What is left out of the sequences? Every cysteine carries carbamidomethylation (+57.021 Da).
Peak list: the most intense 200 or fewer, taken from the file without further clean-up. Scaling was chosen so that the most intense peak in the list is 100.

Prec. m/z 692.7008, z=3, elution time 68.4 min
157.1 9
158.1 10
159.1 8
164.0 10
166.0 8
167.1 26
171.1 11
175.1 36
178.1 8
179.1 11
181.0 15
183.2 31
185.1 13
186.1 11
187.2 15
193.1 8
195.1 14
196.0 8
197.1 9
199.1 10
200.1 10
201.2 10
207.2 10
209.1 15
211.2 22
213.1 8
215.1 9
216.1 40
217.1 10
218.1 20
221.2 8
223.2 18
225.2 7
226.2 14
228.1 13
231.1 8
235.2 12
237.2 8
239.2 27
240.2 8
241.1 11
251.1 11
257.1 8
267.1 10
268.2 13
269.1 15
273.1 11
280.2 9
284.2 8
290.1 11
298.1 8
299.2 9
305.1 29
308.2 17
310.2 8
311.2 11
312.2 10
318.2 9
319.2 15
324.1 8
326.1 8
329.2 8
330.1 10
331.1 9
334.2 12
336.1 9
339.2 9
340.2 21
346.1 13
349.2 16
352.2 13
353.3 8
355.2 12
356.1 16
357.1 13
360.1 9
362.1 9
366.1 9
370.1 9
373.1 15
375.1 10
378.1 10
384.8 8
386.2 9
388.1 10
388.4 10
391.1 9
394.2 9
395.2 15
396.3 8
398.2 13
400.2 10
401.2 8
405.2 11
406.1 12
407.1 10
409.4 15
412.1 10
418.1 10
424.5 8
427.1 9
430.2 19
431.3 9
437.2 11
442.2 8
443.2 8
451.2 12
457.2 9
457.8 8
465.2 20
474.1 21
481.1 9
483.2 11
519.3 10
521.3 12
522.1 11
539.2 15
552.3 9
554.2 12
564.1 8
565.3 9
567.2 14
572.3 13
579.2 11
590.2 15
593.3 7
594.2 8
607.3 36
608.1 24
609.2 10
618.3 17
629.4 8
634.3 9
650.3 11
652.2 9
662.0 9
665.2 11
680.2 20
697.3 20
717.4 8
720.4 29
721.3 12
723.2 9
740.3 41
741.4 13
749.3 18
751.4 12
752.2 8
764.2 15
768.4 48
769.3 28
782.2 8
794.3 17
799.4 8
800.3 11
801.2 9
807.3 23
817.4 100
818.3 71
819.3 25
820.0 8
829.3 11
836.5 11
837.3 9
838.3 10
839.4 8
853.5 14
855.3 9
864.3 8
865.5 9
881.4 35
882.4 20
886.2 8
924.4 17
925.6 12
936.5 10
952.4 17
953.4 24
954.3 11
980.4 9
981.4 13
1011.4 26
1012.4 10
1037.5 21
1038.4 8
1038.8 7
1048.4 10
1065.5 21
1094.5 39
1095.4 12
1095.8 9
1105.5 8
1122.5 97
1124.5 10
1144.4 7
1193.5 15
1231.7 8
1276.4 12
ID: RVNVNGGAIALGHPIGASGCR
Confidence in the match: confident, 99%
Modifications: only the fixed ones
Calculated monoisotopic mass: 2075.0807 Da
Mass error: -0.0 ppm
Protein: Probable acetyl-CoA acetyltransferase (yqeF, Q46939)
Protein positions: 336-356
Taxon: Escherichia coli
Order not fixed by the main ion series: R1-G7, P14-I15, G16-C20
Fragment annotation: 157.1 y(1)-H2O, 175.1 y(1), 228.1 a(2), 352.2 b(3)-H2O, 565.3 b(5)-H2O, 607.3 y(6), 697.3 b(7), 740.3 a(8), 751.4 b(8)-NH3, 752.2 b(8)-NH3+i, 768.4 b(8), 769.3 b(8)+i, 799.4 b(17)^2 or y(8)-H2O, 817.4 y(8), 881.4 b(9), 882.4 b(9)+i, 1011.4 y(10), 1012.4 y(10)+i, 1065.5 b(11), 1122.5 b(12), 1124.5 y(11)

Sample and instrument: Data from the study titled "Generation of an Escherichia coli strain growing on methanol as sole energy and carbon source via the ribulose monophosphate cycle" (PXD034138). The sample was obtained from Escherichia coli. Sample details: material: cells. The sample was digested using trypsin. The data come from Orbitrap Fusion Lumos. Fragment m/z values are accurate only to about 0.5.